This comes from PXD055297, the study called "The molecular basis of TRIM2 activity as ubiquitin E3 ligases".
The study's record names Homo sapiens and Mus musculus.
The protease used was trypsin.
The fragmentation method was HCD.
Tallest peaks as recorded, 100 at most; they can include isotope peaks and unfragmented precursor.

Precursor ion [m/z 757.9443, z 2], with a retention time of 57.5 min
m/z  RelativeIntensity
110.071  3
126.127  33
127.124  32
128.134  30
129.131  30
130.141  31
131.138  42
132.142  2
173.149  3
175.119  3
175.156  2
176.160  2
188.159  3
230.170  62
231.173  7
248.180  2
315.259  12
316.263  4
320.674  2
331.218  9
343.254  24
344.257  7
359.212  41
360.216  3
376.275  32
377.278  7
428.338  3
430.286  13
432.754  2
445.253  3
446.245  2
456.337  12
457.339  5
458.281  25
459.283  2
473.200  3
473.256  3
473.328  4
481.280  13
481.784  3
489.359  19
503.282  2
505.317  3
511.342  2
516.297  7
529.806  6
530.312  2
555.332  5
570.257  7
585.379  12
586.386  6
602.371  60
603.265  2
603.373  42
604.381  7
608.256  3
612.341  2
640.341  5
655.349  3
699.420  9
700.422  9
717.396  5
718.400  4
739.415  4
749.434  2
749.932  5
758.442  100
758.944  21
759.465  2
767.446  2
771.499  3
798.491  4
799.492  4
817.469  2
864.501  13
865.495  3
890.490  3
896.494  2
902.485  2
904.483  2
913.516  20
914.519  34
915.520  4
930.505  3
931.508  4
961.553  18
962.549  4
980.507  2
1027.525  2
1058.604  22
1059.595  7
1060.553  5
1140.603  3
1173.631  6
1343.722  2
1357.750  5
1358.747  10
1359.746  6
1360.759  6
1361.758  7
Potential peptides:
1. [+229.1629]-LIENVDPEK[+229.1629]	99%
PTMs: a TMT 6/10/11-plex tag on the N-terminus and a TMT 6/10/11-plex tag on K9
Matched intensity: 51%
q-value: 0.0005
Observed mass: 1513.874 Da
Fragment matches: 126.127 reporter ion, 127.124 reporter ion, 128.134 reporter ion, 129.131 reporter ion, 130.141 reporter ion, 131.138 reporter ion, 132.142 reporter ion+i, 230.170 cleaved tag, 231.173 cleaved tag+i, 315.259 a1, 316.263 a1+i, 343.254 b1, 344.257 b1+i, 376.275 y1, 377.278 y1+i, 428.338 a2, 456.337 b2, 457.339 b2+i, 505.317 y2, 585.379 b3, 586.386 b3+i, 602.371 y3, 603.373 y3+i, 604.381 y3+2i, 699.420 b4, 717.396 y4, 718.400 y4+i, 749.434 parent-NH3^2, 798.491 b5, 896.494 b6-NH3, 913.516 b6, 930.505 y6